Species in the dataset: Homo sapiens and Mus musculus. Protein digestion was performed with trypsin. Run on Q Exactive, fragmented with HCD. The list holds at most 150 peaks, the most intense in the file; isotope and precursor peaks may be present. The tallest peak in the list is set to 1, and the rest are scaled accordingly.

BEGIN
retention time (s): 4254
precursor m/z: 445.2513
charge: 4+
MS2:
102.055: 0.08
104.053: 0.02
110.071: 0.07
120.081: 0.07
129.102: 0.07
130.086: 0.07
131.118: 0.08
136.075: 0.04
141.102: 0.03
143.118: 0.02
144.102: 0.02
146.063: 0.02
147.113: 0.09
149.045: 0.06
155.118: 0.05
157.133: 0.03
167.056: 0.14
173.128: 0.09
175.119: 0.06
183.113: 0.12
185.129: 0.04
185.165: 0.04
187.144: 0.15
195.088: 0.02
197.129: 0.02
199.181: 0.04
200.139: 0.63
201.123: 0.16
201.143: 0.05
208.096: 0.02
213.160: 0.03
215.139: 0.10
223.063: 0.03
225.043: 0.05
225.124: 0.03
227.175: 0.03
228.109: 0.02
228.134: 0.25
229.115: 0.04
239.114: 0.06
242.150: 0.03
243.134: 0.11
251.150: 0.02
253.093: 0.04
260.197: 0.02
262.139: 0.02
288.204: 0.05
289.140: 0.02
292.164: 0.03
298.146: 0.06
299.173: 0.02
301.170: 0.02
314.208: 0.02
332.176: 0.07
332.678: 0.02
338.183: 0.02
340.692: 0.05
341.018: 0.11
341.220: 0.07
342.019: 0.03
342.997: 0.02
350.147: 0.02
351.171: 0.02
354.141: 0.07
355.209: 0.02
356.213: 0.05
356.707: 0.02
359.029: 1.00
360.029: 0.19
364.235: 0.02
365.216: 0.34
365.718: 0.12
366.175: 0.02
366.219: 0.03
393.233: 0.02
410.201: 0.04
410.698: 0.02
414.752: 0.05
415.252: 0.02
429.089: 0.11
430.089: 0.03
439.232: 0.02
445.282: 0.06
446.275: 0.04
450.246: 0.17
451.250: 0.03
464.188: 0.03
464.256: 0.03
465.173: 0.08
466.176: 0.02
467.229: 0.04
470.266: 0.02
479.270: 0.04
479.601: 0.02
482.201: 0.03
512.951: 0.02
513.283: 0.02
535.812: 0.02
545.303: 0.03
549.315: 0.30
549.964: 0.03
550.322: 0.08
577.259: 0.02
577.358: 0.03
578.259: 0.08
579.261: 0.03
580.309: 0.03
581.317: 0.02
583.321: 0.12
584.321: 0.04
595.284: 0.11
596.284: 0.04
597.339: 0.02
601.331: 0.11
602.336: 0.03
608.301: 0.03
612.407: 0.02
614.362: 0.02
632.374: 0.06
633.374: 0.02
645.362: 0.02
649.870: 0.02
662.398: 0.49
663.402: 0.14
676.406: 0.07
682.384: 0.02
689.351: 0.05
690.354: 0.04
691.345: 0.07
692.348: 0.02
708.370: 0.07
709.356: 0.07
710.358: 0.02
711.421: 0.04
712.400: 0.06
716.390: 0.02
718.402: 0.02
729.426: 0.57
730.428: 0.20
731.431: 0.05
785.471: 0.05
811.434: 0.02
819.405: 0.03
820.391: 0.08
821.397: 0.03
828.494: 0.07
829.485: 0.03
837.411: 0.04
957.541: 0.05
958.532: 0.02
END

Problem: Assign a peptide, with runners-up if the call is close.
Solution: {"LQTHDIIEVPTRLDK": 0.99}

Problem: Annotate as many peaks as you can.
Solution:
102.055	imm(E)
110.071	imm(H)
129.102	y1-H2O+
130.086	y1-NH3+
147.113	y1+
225.124	b2-NH3+
242.150	b2+
262.139	y2+
289.140	b5-H2O++
298.146	b5++
354.141	int. THD
355.209	int. PTR
356.213	y6-H2O++
356.707	y6-NH3++
365.216	y6++
365.718	y6++ isotope
366.175	int. HDI
366.219	y6++ 2nd isotope
414.752	y7++
415.252	y7++ isotope
470.266	y8-H2O++
479.270	y8++
482.201	int. QTHD
512.951	y13+++
513.283	y13+++ isotope
535.812	y9++
578.259	b5-NH3+
579.261	b5-NH3+ isotope
583.321	int. PTRLD
584.321	int. PTRLD isotope
595.284	b5+
596.284	b5+ isotope
614.362	y5-H2O+
632.374	y5+
633.374	y5+ isotope
649.870	y11++
691.345	b6-NH3+
692.348	b6-NH3+ isotope
708.370	b6+
711.421	y6-H2O+
712.400	y6-NH3+
718.402	y12++
729.426	y6+
730.428	y6+ isotope
731.431	y6+ 2nd isotope
828.494	y7+
957.541	y8+

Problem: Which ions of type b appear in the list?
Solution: b2, b5 and b6.